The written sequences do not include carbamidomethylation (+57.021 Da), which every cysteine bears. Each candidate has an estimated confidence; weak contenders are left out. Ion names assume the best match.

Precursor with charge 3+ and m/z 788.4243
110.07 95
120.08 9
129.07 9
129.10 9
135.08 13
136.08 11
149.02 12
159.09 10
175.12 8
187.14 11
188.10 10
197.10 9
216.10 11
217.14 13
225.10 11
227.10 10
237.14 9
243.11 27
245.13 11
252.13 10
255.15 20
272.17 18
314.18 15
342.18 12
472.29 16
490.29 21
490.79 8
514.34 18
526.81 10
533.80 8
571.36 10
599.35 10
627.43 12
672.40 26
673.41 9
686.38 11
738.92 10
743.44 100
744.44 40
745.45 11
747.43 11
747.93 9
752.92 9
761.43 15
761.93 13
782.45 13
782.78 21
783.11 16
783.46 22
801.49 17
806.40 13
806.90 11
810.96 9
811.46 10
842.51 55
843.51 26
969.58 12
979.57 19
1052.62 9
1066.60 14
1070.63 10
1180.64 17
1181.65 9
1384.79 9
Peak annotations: -
Assignment: none found

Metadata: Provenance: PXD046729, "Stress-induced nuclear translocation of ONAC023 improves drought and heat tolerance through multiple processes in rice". The sample was sourced from Oryza sativa. Recorded for this sample: strain: Zhonghua 11 (japonica); material: seedlings; extract: anti-FLAG immunoprecipitation, in-gel trypsin digest. Data acquired on LTQ Orbitrap Velos. Expect fragment mass errors of up to 0.5 m/z.